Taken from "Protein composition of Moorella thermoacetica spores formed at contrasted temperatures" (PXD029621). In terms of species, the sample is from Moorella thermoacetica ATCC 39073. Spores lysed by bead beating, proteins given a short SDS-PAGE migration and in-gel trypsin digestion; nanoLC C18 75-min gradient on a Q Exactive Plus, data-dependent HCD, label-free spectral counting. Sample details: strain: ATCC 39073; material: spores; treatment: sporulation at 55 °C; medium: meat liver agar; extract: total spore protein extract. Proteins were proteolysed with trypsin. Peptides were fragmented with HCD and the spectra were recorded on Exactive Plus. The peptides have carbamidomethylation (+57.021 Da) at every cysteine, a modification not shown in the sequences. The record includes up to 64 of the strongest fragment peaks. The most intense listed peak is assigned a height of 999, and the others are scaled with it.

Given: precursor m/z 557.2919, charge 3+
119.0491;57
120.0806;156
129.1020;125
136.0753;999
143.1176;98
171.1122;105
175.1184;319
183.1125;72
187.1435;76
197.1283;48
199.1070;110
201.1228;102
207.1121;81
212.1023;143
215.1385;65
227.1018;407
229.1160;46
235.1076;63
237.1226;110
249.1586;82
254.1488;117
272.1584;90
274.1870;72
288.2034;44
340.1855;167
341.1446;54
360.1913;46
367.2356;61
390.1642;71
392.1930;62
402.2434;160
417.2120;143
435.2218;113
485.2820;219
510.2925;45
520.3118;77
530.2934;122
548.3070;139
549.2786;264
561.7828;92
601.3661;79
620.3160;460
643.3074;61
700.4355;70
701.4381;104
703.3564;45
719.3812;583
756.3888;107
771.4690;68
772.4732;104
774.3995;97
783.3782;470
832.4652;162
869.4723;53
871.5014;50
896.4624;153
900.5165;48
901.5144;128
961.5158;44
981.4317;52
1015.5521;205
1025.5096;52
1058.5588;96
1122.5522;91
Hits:
1. LGITYPEIYAM[Oxidation]QVR	98%
Modifications: oxidation on M11 | Monoisotopic mass: 1668.8545 Da | Explained intensity: 75% | Bond coverage: 11 of 13
Identified fragments: 136.0753 (Y immonium), 143.1176 (a2), 171.1122 (b2), 175.1184 (y1), 187.1435 (internal-IT-CO), 197.1283 (internal-IT-H2O), 199.1070 (internal-PE-CO), 207.1121 (internal-YA-CO), 215.1385 (internal-IT), 227.1018 (internal-PE), 235.1076 (internal-YA), 254.1488 (internal-GIT-H2O), 272.1584 (internal-GIT), 274.1870 (y2), 340.1855 (internal-PEI), 360.1913 (y6-CH4SO²⁺), 367.2356 (b4-H2O), 390.1642 (internal-YPE), 392.1930 (y6²⁺), 402.2434 (y3), 435.2218 (internal-GITY), 485.2820 (y4-CH4SO), 520.3118 (a5), 530.2934 (b5-H2O), 548.3070 (b5), 549.2786 (y4), 561.7828 (y9²⁺), 620.3160 (y5), 643.3074 (y10²⁺), 719.3812 (y6-CH4SO), 756.3888 (b7-H2O), 774.3995 (b7), 783.3782 (y6), 832.4652 (y7-CH4SO), 869.4723 (b8-H2O), 896.4624 (y7), 1025.5096 (y8), 1058.5588 (y9-CH4SO), 1122.5522 (y9)